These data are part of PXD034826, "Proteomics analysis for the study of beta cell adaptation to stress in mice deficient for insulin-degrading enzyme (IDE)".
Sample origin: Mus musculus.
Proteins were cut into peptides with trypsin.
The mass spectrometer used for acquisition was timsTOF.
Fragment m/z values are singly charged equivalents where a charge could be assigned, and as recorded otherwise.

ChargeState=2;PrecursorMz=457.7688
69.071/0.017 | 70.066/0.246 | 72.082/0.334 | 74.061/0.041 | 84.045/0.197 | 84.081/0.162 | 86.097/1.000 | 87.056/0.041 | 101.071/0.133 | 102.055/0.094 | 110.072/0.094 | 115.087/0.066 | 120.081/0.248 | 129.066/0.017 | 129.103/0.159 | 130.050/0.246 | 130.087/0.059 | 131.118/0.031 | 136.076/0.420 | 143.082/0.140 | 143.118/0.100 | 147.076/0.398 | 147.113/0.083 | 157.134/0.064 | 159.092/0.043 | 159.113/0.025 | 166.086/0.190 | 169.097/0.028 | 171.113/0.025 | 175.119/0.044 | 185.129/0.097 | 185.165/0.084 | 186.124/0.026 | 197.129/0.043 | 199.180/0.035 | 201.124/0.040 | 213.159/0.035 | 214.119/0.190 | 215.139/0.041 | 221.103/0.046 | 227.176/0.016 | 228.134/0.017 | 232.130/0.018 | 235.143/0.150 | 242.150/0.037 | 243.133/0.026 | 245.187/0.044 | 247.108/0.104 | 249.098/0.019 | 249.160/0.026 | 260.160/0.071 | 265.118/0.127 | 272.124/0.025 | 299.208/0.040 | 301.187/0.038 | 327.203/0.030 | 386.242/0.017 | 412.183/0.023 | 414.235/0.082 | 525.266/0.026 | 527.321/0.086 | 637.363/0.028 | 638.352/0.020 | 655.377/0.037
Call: KGDIIQLQ
Assignment confidence: 0.98
Close rivals: none
Protein's organism: Mus musculus
Neutral mass: 913.523 Da
Termini: one end was not made by the enzyme
Order not fixed by the main ion series: K1-G2, D3-I4
Peak identities: 84.045 [immonium Q-NH3], 84.081 [immonium K-NH3], 86.097 [immonium L/I], 101.071 [immonium Q], 129.066 [y1-H2O], 130.050 [y1-NH3], 147.076 [y1], 169.097 [b2-NH3], 186.124 [b2], 242.150 [y2-H2O], 243.133 [y2-NH3], 260.160 [y2], 386.242 [a4], 414.235 [b4], 527.321 [b5], 637.363 [b6-H2O], 638.352 [b6-NH3], 655.377 [b6]